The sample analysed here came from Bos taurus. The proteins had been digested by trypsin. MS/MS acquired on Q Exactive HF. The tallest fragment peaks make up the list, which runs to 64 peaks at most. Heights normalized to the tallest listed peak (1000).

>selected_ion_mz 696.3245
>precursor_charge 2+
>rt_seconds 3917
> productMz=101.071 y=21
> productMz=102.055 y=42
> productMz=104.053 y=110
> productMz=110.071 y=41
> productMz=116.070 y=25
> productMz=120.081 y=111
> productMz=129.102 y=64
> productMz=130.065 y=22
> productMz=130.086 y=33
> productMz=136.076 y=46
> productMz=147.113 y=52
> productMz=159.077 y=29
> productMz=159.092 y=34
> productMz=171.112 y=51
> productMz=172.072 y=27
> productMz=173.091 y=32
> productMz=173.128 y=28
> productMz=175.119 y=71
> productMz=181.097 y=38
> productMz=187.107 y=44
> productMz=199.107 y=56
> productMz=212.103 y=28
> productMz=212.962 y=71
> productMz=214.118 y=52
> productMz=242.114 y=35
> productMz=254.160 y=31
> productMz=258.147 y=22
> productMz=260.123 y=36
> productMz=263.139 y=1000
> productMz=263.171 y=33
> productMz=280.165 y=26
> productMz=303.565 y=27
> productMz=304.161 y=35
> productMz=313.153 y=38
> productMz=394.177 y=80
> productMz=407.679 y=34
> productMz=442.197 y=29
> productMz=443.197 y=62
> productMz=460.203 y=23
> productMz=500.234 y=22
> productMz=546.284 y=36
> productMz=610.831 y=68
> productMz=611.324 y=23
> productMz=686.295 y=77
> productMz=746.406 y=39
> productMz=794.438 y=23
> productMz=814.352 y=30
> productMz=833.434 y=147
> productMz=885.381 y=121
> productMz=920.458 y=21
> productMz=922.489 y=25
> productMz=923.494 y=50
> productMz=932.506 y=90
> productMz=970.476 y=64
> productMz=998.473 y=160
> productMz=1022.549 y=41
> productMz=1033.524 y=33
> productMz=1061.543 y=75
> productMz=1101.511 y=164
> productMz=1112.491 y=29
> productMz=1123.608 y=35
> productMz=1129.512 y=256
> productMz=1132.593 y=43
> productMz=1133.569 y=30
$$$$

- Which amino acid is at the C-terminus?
  F, that is, phenylalanine.

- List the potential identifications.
  RPEMGDQALMPF, probability 99%

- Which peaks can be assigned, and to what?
  263.14  y2 +PF
394.18  y3 +M
254.16  b2 +RP
686.30  b6
814.35  b7 +Q
407.68  b7++
885.38  b8 +A
443.20  b8++
998.47  b9 +L
1129.51  b10 +M
1112.49  b10-NH3
970.48  a9
1101.51  a10
101.07  imm Q
102.06  imm E
104.05  imm M
120.08  imm F